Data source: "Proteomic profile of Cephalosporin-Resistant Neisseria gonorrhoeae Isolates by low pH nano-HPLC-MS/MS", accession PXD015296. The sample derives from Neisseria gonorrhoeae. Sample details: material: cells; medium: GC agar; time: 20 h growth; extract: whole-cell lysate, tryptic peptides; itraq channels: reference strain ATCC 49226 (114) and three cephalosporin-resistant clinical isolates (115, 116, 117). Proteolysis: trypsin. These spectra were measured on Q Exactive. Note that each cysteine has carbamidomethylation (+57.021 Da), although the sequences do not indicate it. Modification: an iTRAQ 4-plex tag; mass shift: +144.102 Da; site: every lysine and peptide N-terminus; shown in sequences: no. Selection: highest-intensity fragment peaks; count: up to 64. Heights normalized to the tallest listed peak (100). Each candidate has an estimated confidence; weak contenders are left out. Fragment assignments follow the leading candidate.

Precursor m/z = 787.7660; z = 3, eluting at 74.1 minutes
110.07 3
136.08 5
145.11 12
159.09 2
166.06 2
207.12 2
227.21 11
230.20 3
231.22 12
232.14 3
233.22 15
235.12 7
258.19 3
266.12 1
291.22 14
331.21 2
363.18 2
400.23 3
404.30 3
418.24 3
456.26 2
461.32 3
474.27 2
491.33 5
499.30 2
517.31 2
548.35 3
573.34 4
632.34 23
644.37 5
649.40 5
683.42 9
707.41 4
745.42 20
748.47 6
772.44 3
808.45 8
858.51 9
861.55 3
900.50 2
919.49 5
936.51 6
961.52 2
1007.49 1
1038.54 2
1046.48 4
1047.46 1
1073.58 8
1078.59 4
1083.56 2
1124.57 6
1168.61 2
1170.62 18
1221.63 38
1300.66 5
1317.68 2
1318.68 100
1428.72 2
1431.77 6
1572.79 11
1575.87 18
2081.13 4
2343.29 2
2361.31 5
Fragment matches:
110.07 H immonium
136.08 Y immonium
145.11 cleaved tag
232.14 b1
291.22 y1
331.21 b2
363.18 PHQ internal
400.23 b3-H2O
404.30 y2
418.24 b3
491.33 y3
499.30 b4-H2O
517.31 b4
632.34 b5
707.41 y5
745.42 b6
808.45 y6
858.51 b7
919.49 y7-NH3
936.51 y7
1073.58 y8
1078.59 b9
1170.62 y9
2361.31 parent
Best hit: SVSVDLIYGLPHQTSESIK - 0.99
Elemental formula: C100[13C]6H173N25[15N]2O33; Calculated monoisotopic mass: 2360.2831 Da; Precursor mass error: -2.9 ppm; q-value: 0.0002